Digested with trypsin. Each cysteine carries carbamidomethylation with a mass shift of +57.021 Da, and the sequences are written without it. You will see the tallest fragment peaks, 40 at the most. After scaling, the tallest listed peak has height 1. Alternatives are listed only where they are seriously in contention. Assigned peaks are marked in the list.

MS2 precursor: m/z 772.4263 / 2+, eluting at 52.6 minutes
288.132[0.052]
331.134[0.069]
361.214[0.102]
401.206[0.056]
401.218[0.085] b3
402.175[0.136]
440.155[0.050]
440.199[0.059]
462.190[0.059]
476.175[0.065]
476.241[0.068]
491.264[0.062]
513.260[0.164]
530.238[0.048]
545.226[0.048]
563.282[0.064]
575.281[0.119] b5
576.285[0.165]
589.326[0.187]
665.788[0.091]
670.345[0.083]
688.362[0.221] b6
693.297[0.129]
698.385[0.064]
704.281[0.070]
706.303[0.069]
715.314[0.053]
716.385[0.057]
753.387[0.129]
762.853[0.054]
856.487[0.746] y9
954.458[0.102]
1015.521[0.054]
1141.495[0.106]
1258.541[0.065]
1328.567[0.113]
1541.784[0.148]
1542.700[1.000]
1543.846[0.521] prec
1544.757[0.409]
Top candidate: (+43.01)-IMLSSLPGAAVSQVK (confidence 25%)